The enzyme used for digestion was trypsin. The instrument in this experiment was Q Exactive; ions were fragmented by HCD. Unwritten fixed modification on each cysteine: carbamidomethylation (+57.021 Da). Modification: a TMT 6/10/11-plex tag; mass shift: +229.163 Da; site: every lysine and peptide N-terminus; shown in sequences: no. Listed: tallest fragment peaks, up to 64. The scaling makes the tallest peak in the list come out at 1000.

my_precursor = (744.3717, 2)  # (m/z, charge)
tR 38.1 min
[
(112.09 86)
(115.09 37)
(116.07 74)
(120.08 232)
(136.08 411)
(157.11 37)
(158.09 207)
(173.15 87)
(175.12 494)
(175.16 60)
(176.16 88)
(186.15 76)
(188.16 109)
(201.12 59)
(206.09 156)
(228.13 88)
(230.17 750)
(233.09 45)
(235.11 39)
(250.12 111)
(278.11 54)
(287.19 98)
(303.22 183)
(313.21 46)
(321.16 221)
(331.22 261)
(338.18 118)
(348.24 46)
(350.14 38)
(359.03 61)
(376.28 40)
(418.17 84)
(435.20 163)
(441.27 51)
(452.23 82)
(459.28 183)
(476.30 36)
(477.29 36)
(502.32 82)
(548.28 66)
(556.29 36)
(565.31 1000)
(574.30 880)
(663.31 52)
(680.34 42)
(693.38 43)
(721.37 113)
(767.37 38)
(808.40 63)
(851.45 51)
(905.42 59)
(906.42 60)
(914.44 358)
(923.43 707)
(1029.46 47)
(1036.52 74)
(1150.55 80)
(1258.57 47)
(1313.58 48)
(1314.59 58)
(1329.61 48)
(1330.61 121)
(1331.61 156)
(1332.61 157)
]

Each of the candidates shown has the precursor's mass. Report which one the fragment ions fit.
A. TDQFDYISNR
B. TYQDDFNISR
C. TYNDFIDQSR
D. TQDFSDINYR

D, TQDFSDINYR.

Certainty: 0.99
Explained peaks: 112.09: Imm-R-NH3, 120.08: Imm-F, 136.08: Imm-Y, 157.11: y1-H2O, 158.09: y1-NH3, 175.12: y1, 228.13: int(IN), 230.17: cleaved tag, 235.11: int(FS), 250.12: int(NY-CO), 278.11: int(NY), 303.22: a1, 321.16: y2-NH3, 331.22: b1, 338.18: y2, 350.14: int(DFS), 435.20: y3-NH3, 441.27: b2-H2O, 452.23: y3, 459.28: b2, 548.28: y4-NH3, 556.29: b3-H2O, 565.31: y4, 574.30: b3, 663.31: y5-NH3, 680.34: y5, 693.38: a4, 721.37: b4, 767.37: y6, 808.40: b5, 905.42: b6-H2O, 906.42: b6-H2O M+1, 914.44: y7, 923.43: b6, 1029.46: y8, 1036.52: b7, 1150.55: b8